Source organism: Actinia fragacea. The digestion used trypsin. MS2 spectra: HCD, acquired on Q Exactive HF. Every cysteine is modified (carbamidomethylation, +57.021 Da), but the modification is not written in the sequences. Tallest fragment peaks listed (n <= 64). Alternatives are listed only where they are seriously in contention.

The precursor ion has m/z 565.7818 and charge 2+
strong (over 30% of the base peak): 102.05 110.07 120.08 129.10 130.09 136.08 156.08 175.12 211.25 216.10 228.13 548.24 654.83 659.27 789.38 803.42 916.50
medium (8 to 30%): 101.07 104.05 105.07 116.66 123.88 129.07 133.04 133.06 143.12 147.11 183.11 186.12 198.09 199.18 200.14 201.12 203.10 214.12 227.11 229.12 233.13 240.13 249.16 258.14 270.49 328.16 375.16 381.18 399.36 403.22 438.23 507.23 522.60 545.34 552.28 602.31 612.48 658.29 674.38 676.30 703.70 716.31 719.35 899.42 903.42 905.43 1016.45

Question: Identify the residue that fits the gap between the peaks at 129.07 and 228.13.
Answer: Observed difference: 99.06. Matching residue: valine (V). Residue mass: 99.07.

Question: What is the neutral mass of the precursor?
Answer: 1129.549 Da = 2 × (m/z − 1.00728).

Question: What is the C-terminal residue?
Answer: Histidine (H).

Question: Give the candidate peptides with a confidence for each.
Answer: GAVNLQGYTAH
Confidence: 99%

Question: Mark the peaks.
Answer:
156.08  y1
227.11  y2
328.16  y3
548.24  y5
676.30  y6
789.38  y7
903.42  y8
129.07  b2
228.13  b3
658.29  y6-18
659.27  y6-17
438.23  b5-17
101.07  a2
200.14  a3
110.07  imm H
136.08  imm Y

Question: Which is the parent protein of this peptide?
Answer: Nascent polypeptide-associated complex subunit alpha, muscle-specific form-like isoform X1 (LOC116289450, A0A6P8H9N4, Actinia tenebrosa), residues 757 to 767.